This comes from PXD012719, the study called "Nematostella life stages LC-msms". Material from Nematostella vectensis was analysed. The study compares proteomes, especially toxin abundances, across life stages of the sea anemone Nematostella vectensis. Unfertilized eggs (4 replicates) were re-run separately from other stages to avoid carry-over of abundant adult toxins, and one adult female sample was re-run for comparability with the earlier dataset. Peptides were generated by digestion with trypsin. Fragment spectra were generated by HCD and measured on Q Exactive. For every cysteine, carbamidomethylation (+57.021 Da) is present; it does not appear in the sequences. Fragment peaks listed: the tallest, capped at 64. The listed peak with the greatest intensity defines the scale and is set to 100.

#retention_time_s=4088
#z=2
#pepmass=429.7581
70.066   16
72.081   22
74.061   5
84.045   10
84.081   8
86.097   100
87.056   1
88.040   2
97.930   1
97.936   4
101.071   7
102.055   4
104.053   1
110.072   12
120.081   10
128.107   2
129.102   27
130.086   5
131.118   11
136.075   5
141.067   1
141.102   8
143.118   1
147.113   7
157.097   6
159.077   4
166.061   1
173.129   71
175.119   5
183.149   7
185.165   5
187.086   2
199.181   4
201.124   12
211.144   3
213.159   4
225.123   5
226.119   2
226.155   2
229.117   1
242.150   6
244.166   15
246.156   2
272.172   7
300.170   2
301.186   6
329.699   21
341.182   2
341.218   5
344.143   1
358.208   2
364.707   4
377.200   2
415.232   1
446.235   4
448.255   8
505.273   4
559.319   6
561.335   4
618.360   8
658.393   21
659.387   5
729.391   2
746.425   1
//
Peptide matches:
1. TVPLFGPK: 0.99
Modified residues: none
Formula: C42H67N9O10
Backbone bonds with an ion: 6 of 7
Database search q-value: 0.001
Order not fixed by the main ion series: T1-V2
Peak assignments:
  147.113 y1
  244.166 y2
  301.186 y3
  448.255 y4
  561.335 y5
  658.393 y6
  329.699 y6²⁺
  201.124 b2
  129.102 y1-H2O
  130.086 y1-NH3
  226.155 y2-H2O
  74.061 a1
  173.129 a2
  183.149 PL-CO internal
  211.144 PL internal
  415.232 PLFG internal
  70.066 imm. P
  72.081 imm. V
  84.081 imm. K-NH3
  86.097 imm. L/I
  120.081 imm. F